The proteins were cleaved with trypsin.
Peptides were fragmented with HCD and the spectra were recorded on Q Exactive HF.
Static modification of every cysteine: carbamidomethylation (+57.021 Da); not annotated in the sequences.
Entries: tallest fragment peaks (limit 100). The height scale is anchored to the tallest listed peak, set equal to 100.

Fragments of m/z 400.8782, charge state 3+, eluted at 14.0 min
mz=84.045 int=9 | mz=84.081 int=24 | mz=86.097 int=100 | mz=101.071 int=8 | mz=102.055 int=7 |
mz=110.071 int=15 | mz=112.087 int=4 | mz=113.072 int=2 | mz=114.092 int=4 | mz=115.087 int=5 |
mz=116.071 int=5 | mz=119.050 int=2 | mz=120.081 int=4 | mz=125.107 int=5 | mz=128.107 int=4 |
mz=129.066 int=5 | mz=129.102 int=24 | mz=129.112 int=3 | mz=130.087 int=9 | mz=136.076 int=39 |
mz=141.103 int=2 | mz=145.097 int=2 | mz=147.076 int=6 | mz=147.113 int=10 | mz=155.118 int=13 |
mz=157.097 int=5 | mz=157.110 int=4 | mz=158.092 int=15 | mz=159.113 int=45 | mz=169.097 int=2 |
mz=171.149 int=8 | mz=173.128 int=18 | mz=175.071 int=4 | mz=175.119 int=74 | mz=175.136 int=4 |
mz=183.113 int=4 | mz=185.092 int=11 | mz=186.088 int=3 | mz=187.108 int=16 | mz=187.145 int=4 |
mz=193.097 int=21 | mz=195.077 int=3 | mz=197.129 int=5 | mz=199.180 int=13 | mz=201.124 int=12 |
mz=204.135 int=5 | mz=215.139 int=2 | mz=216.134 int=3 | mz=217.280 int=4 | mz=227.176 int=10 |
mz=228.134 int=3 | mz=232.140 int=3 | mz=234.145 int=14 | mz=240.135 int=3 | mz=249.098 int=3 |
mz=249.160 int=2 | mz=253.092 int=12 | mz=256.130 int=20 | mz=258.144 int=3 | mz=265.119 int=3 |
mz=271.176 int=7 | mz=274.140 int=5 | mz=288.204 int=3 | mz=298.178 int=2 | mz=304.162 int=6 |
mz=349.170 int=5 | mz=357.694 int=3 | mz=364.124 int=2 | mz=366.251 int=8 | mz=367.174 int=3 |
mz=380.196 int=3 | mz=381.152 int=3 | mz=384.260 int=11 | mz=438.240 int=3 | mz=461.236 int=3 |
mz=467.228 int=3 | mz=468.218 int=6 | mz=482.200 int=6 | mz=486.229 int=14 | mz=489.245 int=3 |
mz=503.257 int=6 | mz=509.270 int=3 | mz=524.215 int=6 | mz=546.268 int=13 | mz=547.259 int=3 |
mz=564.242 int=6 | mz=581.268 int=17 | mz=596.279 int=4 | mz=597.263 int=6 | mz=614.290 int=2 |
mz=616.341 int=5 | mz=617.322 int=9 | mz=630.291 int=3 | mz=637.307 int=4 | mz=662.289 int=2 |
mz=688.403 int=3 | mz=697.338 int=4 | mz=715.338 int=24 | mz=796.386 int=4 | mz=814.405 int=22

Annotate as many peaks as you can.
m/z 147.113: y1 +K
m/z 234.145: y2 +S
m/z 349.170: y3 +D
m/z 486.229: y4 +H
m/z 614.290: y5 +Q
m/z 715.338: y6 +T
m/z 814.405: y7 +V
m/z 201.124: b2 +LS
m/z 129.102: y1-H2O
m/z 130.087: y1-NH3
m/z 216.134: y2-H2O
m/z 468.218: y4-H2O
m/z 596.279: y5-H2O
m/z 597.263: y5-NH3
m/z 183.113: b2-H2O
m/z 173.128: a2
m/z 256.130: SSV-H2O internal
m/z 274.140: SSV internal
m/z 367.174: TQH internal
m/z 381.152: QHD internal
m/z 482.200: TQHD internal
m/z 84.045: Imm-Q-NH3
m/z 84.081: Imm-K-NH3
m/z 86.097: Imm-L/I
m/z 101.071: Imm-Q
m/z 110.071: Imm-H

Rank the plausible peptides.
#1 LSSVVTQHDSK	secure

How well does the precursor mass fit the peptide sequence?
Using the theoretical m/z of 400.8788, one obtains an error of -1.5 ppm.

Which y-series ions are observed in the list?
y1, y2, y3, y4, y5, y6 and y7.

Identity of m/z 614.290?
At m/z 614.290 the ion is y5, which denotes the last 5 residues (QHDSK), charge 1+.

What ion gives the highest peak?
For m/z 86.097, the assignment is Imm-L/I: the immonium ion of leucine or isoleucine.